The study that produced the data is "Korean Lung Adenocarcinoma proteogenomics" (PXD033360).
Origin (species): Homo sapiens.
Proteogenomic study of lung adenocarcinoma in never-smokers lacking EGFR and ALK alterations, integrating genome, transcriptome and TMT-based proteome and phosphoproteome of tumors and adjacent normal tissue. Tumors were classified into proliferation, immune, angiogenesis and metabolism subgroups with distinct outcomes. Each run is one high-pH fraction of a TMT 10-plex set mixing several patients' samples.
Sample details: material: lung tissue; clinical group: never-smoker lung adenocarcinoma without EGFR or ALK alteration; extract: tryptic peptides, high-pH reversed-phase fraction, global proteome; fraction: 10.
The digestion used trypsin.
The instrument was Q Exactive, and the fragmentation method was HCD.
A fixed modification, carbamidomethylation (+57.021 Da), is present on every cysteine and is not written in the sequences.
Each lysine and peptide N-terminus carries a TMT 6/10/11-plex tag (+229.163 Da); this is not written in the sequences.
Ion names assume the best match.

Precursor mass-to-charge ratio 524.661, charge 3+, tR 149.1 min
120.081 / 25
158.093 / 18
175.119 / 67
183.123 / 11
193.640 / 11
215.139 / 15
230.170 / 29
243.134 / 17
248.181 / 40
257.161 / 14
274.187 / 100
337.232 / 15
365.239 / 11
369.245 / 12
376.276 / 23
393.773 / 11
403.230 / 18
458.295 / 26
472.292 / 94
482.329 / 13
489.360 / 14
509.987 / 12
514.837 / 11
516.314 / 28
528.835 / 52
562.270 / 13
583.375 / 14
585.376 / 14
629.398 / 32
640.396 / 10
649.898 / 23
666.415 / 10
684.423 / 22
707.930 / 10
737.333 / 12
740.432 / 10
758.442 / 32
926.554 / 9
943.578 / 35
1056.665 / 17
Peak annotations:
* 175.119 = y1 +R
* 274.187 = y2 +V
* 403.230 = y3 +E
* 516.314 = y4 +L
* 629.398 = y5 +L
* 758.442 = y6 +E
* 193.640 = b1(2+) +R
* 943.578 = b6
* 472.292 = b6(2+)
* 1056.665 = b7 +L
* 528.835 = b7(2+)
* 585.376 = b8(2+) +L
* 649.898 = b9(2+) +E
* 158.093 = y1-NH3
* 257.161 = y2-NH3
* 740.432 = y6-H2O
* 482.329 = b2-NH3
* 583.375 = b3-NH3
* 684.423 = b4-NH3
* 926.554 = b6-NH3
* 215.139 = LT internal
* 243.134 = LE internal
* 230.170 = whole tag
Proposed peptide: RLTTLELLEVR
Chance of being right: 0.99
Chemical formula: C67[13C]4H127N18[15N]O20 | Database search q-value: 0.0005 | Protein match: Spectrin beta chain, non-erythrocytic 1 (SPTBN1, Q01082) | Location: 2078-2088 | Protein's organism: Homo sapiens | Stretches of unproven order: L2-L5